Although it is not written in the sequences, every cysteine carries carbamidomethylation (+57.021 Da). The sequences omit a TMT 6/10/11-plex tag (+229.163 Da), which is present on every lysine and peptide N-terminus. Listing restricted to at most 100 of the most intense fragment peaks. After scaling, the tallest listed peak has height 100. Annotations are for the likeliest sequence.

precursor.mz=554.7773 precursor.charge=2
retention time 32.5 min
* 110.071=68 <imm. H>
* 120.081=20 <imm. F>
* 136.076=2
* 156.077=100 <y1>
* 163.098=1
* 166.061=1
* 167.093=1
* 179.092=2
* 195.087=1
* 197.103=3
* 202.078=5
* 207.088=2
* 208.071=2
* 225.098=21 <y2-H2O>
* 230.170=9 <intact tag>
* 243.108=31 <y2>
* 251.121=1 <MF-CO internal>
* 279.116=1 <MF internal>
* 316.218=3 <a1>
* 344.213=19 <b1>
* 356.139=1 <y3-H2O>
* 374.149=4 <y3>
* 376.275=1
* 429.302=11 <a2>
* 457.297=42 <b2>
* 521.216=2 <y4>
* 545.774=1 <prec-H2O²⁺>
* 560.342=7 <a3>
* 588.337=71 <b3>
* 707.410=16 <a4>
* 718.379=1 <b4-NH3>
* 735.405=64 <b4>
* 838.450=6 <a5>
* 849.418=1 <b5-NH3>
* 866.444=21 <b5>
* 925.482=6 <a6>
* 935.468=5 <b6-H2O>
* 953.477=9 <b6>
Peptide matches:
#1 NLMFMSH (99%)
Modifications: only the fixed ones
Molecular formula: C46[13C]4H78N11[15N]O12S2
Monoisotopic mass: 1107.5408 Da
Precursor mass error: -0.7 ppm
Intensity explained: 96%
Cleavages seen: 6 of 6
Observed mass: 1107.540 Da
Cleavage: one end was not made by the enzyme
Order not shown by the fragments: none

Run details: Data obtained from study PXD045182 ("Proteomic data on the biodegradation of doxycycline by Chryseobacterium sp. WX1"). Sample species: Chryseobacterium sp. P567. Recorded for this sample: strain: WX1; material: cells; time: 24 h; medium: doxycycline degradation medium. Proteins were subjected to digestion with trypsin. Tandem mass spectra were obtained on Orbitrap Exploris 480 by means of HCD fragmentation.